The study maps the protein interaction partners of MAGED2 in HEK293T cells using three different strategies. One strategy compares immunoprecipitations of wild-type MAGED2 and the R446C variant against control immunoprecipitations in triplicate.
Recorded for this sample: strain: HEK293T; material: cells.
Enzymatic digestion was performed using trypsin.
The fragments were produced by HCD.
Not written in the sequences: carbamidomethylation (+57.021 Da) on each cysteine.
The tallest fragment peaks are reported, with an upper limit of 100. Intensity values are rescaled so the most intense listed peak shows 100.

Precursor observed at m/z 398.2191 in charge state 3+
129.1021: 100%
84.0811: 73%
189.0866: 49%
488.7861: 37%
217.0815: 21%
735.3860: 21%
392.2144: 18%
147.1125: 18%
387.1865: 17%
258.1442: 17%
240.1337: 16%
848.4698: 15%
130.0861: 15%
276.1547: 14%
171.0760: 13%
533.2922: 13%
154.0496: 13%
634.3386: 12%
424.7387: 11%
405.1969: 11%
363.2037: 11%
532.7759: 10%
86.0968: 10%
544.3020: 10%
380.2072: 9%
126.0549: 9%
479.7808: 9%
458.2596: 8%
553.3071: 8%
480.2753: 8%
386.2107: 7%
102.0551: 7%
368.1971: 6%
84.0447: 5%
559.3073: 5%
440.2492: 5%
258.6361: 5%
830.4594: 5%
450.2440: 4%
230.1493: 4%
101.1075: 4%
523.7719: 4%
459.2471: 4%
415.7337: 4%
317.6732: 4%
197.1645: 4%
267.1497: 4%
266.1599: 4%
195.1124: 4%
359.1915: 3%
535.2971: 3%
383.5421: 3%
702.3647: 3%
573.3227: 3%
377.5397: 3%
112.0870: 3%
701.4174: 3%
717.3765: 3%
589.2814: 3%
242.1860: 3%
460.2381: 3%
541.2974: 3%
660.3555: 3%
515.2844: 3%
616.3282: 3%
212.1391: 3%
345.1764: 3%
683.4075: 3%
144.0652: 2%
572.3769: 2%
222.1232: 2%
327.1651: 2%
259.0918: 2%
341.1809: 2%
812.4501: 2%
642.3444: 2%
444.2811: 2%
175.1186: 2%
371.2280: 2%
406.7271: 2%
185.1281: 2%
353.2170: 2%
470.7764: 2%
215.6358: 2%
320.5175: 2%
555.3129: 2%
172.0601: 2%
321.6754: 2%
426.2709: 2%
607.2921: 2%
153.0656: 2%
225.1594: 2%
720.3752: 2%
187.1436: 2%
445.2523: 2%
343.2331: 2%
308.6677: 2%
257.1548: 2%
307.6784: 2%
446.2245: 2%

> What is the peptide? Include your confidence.
SEKLTTKEEK
Confidence: 99%

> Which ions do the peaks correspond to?
- 84.0447: E-H2O immonium
- 84.0811: K-NH3 immonium
- 86.0968: L/I immonium
- 101.1075: K immonium
- 102.0551: E immonium
- 129.1021: y1-H2O
- 130.0861: y1-NH3
- 147.1125: y1
- 189.0866: a2
- 212.1391: internal-TK-H2O
- 217.0815: b2
- 230.1493: internal-TK
- 242.1860: internal-KL
- 258.1442: y2-H2O
- 258.6361: y4-NH3^2
- 259.0918: internal-EE
- 267.1497: y4^2
- 276.1547: y2
- 308.6677: y5-H2O^2
- 317.6732: y5^2
- 321.6754: b6-H2O^2
- 327.1651: b3-H2O
- 343.2331: internal-KLT
- 345.1764: b3
- 353.2170: internal-EKL-H2O
- 359.1915: y6-H2O^2
- 368.1971: y6^2
- 371.2280: internal-EKL
- 386.2107: b7-NH3^2
- 387.1865: y3-H2O
- 392.2144: precursor-H2O^3
- 405.1969: y3
- 415.7337: y7-H2O^2
- 424.7387: y7^2
- 440.2492: b4-H2O
- 444.2811: internal-KLTT
- 450.2440: b8-H2O^2
- 458.2596: b4
- 459.2471: b8^2
- 460.2381: internal-TTKE
- 479.7808: y8-H2O^2
- 480.2753: y8-NH3^2
- 488.7861: y8^2
- 515.2844: y4-H2O
- 523.7719: b9^2
- 533.2922: y4
- 541.2974: b5-H2O
- 544.3020: y9-H2O^2
- 553.3071: y9^2
- 559.3073: b5
- 616.3282: y5-H2O
- 634.3386: y5
- 642.3444: b6-H2O
- 660.3555: b6
- 717.3765: y6-H2O
- 735.3860: y6
- 830.4594: y7-H2O
- 848.4698: y7

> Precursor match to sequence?
From the calculated m/z, 398.2188, an error of +0.7 ppm follows.